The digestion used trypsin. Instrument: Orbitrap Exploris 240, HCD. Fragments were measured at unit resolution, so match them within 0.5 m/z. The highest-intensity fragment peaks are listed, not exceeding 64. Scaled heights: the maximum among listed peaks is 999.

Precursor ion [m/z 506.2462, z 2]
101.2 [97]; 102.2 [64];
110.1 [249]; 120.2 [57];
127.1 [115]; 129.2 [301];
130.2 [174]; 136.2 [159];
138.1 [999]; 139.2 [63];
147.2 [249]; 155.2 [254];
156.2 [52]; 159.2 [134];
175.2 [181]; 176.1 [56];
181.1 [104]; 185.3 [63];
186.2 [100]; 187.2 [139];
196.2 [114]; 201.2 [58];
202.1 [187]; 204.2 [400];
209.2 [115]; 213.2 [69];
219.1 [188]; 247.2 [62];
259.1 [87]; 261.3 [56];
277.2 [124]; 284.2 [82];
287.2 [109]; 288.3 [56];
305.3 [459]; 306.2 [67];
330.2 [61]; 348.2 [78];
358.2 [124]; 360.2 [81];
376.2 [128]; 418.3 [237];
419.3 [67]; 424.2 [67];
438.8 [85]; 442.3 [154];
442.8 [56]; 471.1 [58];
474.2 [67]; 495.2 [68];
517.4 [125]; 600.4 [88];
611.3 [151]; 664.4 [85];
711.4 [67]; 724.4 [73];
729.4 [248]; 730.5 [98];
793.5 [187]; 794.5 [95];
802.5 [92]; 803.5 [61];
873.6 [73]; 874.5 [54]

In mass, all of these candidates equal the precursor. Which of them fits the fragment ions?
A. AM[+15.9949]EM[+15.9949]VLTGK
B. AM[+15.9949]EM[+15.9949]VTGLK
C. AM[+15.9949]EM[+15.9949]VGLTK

Option A, AM[+15.9949]EM[+15.9949]VLTGK.

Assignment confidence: 99%
Explained peaks:
* 129.2 = y1-H2O
* 147.2 = y1
* 186.2 = y2-H2O
* 187.2 = y2-NH3
* 201.2 = b2-H2O
* 204.2 = y2
* 219.1 = b2
* 287.2 = y3-H2O
* 305.3 = y3
* 330.2 = b3-H2O
* 348.2 = b3
* 418.3 = y4
* 419.3 = y4 13C
* 495.2 = b4
* 517.4 = y5
* 664.4 = y6
* 793.5 = y7
* 794.5 = y7 13C